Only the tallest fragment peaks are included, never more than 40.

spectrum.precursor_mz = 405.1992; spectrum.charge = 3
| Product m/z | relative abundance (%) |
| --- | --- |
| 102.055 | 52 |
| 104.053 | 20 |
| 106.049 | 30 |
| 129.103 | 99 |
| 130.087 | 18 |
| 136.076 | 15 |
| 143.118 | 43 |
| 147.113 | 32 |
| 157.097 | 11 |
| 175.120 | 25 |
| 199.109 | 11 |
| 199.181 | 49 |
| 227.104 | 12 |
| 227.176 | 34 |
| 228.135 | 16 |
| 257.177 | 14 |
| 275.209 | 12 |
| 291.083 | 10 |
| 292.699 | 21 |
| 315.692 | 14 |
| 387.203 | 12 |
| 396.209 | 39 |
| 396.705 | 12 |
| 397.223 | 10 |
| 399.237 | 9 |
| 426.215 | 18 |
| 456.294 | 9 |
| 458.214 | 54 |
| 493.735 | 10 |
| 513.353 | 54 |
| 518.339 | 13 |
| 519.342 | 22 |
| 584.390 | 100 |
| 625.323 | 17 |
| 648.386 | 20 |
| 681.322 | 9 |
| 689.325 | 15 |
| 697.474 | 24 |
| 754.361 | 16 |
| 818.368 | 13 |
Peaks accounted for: y1 +R = 175.120, y5 = 689.325, y6 +E = 818.368, y7++ +P = 458.214, y8++ +A = 493.735, b3 +AGV = 228.135, y5-CH4SO = 625.323, y7-CH4SO++ = 426.215, E immonium = 102.055, M immonium = 104.053
Rank 1: AGVAPEMM[+15.9949]VHR, probability 0.70; else AGVAPEM[+15.9949]MVHR, probability 0.25

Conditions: Sample origin: Desulfofundulus sp. TPOSR. Conditions of this sample: strain: TPOSR (DSM 110707); genome: GCF_011393055.1; material: cells; treatment: lactate (20 mM) as electron donor; time: mid-exponential phase. The sample was digested using trypsin. How were the spectra acquired? On Orbitrap Exploris 480, using HCD.